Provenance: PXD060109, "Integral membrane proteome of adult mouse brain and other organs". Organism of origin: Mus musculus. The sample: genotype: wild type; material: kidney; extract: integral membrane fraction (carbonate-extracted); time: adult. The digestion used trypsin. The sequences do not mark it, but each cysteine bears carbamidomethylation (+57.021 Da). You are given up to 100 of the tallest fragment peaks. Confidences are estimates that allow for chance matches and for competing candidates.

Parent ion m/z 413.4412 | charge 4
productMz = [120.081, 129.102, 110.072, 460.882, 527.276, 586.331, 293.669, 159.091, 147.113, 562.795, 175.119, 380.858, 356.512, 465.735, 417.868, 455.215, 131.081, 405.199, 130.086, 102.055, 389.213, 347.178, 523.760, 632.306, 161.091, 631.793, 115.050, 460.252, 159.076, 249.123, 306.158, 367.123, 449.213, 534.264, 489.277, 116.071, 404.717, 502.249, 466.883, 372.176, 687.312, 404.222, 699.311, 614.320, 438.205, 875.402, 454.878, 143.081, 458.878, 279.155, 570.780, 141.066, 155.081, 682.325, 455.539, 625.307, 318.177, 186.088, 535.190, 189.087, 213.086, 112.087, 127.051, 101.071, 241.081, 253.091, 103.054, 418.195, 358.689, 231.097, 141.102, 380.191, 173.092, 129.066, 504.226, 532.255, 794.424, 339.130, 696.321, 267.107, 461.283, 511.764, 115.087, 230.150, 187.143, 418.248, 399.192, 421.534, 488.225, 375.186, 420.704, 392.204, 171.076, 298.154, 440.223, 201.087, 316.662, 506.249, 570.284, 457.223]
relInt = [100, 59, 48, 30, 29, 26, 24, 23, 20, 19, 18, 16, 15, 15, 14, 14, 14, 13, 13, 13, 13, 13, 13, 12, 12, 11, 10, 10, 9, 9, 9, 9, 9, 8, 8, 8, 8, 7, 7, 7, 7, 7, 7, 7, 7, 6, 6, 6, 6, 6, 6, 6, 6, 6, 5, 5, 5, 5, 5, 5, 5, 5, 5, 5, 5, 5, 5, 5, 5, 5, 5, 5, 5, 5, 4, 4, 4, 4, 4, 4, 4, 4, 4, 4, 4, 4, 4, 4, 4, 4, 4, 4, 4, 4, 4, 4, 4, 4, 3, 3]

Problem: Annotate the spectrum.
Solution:
ion	m/z
y1+ +R	175.119
y4+ +AKD	489.277
y5+ +P	586.331
y5++	293.669
y7+ +AH	794.424
y9++ +HD	523.760
y11++ +SE	631.793
y11+++	421.534
y12++ +E	696.321
y13+++ +A	488.225
b2+ +TS	189.087
y12-H2O++	687.312
b2-H2O+	171.076
a2+	161.091
immonium E	102.055
immonium H	110.072
immonium R-NH3	112.087

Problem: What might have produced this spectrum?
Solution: TSAESEHDAHPAKDR
Certainty: 0.99